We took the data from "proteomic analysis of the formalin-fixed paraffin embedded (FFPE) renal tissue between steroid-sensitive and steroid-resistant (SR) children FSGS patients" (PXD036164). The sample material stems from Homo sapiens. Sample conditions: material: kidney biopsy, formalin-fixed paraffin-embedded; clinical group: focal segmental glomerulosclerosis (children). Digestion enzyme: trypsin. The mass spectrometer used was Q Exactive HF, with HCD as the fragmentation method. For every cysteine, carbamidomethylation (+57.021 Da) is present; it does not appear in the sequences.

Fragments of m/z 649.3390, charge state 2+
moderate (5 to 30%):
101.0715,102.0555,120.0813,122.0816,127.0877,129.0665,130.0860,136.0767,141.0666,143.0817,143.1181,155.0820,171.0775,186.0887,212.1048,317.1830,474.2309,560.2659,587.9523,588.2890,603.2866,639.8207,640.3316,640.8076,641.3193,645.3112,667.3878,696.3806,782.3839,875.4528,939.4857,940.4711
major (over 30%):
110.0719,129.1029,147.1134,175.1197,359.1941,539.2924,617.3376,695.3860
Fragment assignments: y1 +K = 147.1134; y3 +PD = 359.1941; y5 +PM(+15.99) = 603.2866; b5 = 539.2924; b7 +GV = 695.3860; b9 +PM(+15.99) = 939.4857; y1-H2O = 129.1029; y1-NH3 = 130.0860; a2 = 143.1181; a7 = 667.3878; prec-CH4SO++ = 617.3376; prec-H2O++ = 640.3316
First choice: LGRPDGVPM(+15.99)PDK - tentative; else LGRPDGVP(+15.99)MPDK - doubtful
Positional isomers that this scan does not fully resolve.